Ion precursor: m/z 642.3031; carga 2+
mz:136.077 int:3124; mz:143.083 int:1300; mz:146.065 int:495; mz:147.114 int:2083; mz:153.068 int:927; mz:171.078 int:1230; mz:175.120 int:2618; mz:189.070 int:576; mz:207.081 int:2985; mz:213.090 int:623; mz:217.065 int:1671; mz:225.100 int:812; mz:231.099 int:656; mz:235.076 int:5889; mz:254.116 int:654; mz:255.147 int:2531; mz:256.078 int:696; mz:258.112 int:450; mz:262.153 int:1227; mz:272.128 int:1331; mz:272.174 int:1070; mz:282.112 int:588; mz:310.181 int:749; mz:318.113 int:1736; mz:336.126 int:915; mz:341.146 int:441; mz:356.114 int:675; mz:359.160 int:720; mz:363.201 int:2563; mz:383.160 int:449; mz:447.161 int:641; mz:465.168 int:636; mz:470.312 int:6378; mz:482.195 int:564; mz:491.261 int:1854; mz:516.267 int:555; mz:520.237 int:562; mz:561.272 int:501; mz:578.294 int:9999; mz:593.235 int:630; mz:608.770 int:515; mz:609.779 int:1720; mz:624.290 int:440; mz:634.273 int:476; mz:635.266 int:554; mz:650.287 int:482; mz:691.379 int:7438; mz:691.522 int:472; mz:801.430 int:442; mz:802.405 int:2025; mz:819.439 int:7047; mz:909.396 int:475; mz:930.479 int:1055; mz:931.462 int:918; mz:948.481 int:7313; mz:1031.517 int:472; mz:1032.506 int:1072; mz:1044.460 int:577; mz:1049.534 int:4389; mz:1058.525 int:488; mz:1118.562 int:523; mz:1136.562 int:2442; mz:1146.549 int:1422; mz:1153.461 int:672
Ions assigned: 578.294: y5 | 691.379: y6 | 948.481: y8 | 819.439: y7 | 235.076: b2 | 1049.534: y9 | 207.081: a2 | 175.120: y1 | 363.201: y3 | 1136.562: y10 | 802.405: y7-NH3 | 491.261: y4 | 318.113: b3-H2O | 217.065: b2-H2O | 272.128: b3-CH4SO | 171.078: b2-CH4SO | 262.153: y2 | 1032.506: y9-NH3 | 930.479: y8-H2O | 931.462: y8-NH3 | 336.126: b3 | 359.160: internal-TEQ | 231.099: internal-TE | 447.161: b4-H2O | 465.168: b4 | 213.090: internal-TE-H2O | 516.267: y9-H2O(2+) | 1118.562: y10-H2O | 561.272: y5-NH3 | 1031.517: y9-H2O | 258.112: internal-EQ | 801.430: y7-H2O | 341.146: internal-TEQ-H2O
Candidate: M[Oxidation]STEQLSQTSR
Est. probability: 0.99
Mods: oxidation on M1 | Elemental formula: C49H86N16O22S | Monoisotopic mass: 1282.5823 Da | Error: +7.3 ppm | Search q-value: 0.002

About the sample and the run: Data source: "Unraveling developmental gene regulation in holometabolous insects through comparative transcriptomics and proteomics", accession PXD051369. Source organism: Bombyx mori. Recorded for this sample: material: whole animal; time: egg, freshly laid (white); stage: egg. Protease: trypsin. MS/MS on Orbitrap Exploris 480, fragmentation by HCD.